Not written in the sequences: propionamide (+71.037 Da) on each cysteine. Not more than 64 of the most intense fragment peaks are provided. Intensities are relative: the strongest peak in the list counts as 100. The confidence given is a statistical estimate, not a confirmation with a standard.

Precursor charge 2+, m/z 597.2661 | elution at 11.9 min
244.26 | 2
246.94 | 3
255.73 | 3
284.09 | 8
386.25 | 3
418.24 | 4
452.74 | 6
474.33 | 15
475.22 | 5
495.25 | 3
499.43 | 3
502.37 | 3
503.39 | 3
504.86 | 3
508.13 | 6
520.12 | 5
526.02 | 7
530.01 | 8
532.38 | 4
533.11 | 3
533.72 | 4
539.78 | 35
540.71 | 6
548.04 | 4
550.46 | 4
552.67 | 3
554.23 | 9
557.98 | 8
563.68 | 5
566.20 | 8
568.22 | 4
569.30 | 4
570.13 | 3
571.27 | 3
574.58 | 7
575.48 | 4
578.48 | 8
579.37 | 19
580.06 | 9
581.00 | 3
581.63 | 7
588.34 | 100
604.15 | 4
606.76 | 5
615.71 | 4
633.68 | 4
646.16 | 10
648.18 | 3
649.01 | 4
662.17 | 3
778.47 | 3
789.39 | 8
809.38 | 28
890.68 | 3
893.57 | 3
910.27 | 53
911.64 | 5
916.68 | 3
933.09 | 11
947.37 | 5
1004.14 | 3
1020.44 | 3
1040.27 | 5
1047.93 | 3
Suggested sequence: GPETYNNCPK (0.99)
Mods: only the fixed ones | Formula: C50H76N14O18S | Precursor mass error: -0.5 ppm | Matched intensity: 45% | Bonds covered: 6 of 9 | Organism: Desulfovibrio falkowii
Peak assignments: 244.26 [y2]; 284.09 [b3]; 418.24 [y3]; 530.01 [b5-H2O]; 532.38 [y4]; 548.04 [b5]; 588.34 [parent-H2O++]; 646.16 [y5]; 662.17 [b6]; 809.38 [y6]; 910.27 [y7]; 933.09 [b8-NH3]

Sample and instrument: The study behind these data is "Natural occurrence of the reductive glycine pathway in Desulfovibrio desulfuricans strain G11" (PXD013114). The sample derives from Desulfovibrio falkowii. Experimental condition: strain: G11 (DSM 7057); material: cells; medium: heterotrophic (acetate/H2/CO2/sulphate); time: late exponential phase. The enzyme used for digestion was trypsin. The instrument in this experiment was LTQ Orbitrap; ions were fragmented by CID. Fragments were measured at unit resolution, so match them within 0.5 m/z.